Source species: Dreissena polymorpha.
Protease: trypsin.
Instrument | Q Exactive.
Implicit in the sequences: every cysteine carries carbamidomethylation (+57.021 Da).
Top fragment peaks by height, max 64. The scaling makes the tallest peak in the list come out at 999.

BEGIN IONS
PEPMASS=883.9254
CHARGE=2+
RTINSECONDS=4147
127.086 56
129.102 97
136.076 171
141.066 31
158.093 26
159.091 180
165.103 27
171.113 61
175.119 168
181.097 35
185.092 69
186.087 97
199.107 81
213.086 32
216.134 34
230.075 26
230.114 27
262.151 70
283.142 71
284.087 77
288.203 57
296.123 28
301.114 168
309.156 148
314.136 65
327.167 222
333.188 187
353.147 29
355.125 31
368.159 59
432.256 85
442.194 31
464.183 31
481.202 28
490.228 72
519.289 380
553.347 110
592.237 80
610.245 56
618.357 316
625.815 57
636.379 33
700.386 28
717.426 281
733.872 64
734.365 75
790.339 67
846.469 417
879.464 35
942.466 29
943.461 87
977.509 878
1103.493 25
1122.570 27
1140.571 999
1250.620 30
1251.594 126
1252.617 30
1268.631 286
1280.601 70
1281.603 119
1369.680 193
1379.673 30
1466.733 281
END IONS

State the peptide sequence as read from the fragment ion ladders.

Taking the precursor at m/z 883.9254 with its charge of 2+, we get a neutral mass of 1765.836 Da.

y ladder from the C-terminus, baseline water + proton = 19.018:
y1 175.119: +156.101 = R
y2 262.151: +87.032 = S
y3 333.188: +71.037 = A
y4 432.256: +99.068 = V
y5 519.289: +87.033 = S
y6 618.357: +99.068 = V
y7 717.426: +99.069 = V
y8 846.469: +129.043 = E
y9 977.509: +131.040 = M
y10 1140.571: +163.062 = Y
y11 1268.631: +128.060 = Q
y12 1369.680: +101.049 = T
y13 1466.733: +97.053 = P
MH+ exceeds the last y ion by 300.11, corresponding to maybe H + Y, or N + W; order not shown

Reading the b ions from the N-terminus, with a proton (1.007) as the start:
b2 186.087: +185.080 = maybe A + N, or G + Q; order not shown
b3 301.114: +115.027 = D
b ion 790.339: +489.225 = a stretch of undetermined residues

So far the sequence reads {185.080}DPTQYMEVVSVASR, with masses in place of the unread parts.

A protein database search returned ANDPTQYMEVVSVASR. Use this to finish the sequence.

185.080 = AN (calculated 185.080)
The whole peptide comes to 1765.830 Da, against 1765.836 measured.

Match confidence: 99%
Labelled peaks:
136.076  Y immonium
158.093  a2
171.113  internal VA
175.119  y1
181.097  internal PT-18
185.092  internal DP-28
186.087  b2
199.107  internal PT
213.086  internal DP
230.075  internal ND
230.114  internal TQ
262.151  y2
284.087  b3-17
296.123  internal DPT-18
301.114  b3
309.156  internal PTQ-18
314.136  internal DPT
327.167  internal PTQ
333.188  y3
432.256  y4
442.194  internal DPTQ
481.202  b5-18
490.228  internal PTQY
519.289  y5
610.245  b6-17
618.357  y6
625.815  y11-18^2
717.426  y7
733.872  y13^2
790.339  b7
846.469  y8
977.509  y9
1122.570  y10-18
1140.571  y10
1250.620  y11-18
1251.594  y11-17
1268.631  y11
1369.680  y12
1466.733  y13